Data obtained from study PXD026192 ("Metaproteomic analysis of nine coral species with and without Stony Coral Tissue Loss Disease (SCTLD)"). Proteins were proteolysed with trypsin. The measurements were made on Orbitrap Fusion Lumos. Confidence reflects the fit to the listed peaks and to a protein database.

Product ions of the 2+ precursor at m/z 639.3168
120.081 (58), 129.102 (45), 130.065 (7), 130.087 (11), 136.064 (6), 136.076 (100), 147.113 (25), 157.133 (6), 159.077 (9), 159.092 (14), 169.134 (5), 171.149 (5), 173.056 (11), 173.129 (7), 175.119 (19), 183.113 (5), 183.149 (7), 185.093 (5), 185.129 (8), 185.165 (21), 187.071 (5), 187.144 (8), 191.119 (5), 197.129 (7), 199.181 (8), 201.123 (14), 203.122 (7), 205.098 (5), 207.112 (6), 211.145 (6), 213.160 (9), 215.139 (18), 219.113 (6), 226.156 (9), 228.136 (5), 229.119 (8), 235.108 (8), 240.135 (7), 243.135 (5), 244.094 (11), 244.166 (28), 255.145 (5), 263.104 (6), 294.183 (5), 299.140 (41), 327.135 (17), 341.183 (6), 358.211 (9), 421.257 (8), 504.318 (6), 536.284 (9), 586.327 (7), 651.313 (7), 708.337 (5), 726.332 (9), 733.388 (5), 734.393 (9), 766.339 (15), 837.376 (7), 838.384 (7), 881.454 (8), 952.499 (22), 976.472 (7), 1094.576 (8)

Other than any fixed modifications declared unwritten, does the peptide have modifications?
The answer is no.

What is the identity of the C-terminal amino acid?
Lysine (K)

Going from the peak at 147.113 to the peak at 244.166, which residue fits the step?
Observed difference: 97.053. Matching residue: proline (P). Residue mass: 97.053.

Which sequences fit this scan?
* YYAFFDLNPK 0.99

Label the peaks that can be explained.
120.081 is imm(F), 129.102 is y1-H2O, 130.087 is y1-NH3, 136.076 is imm(Y), 147.113 is y1, 226.156 is y2-H2O, 244.166 is y2, 299.140 is a2, 327.135 is b2, 341.183 is y3-NH3, 358.211 is y3, 586.327 is y5, 733.388 is y6

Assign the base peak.
m/z 136.076 represents imm(Y), namely the immonium ion of tyrosine.